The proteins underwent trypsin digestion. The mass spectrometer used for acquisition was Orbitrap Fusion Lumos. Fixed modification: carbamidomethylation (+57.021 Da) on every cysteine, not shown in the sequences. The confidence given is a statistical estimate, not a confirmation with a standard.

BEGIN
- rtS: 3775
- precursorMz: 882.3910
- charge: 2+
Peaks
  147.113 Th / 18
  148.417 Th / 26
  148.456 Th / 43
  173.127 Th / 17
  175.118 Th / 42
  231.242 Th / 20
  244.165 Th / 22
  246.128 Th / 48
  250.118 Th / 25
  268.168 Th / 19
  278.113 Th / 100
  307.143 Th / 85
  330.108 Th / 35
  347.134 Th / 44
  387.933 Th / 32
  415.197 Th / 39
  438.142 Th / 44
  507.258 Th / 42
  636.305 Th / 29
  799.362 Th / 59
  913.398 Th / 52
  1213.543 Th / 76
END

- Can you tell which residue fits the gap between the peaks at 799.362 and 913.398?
  The separation is 114.036, consistent with asparagine (N) at residue mass 114.043.

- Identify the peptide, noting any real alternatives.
  YNCLSNVNYETVCK, confident

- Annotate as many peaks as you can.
  278.113 b2; 307.143 y2; 1213.543 y10; 799.362 y6; 913.398 y7; 438.142 b3; 507.258 y4; 636.305 y5; 250.118 a2; 147.113 y1

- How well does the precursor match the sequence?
  The error is +1.1 ppm, given a calculated m/z of 882.3900.

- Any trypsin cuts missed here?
  No, none.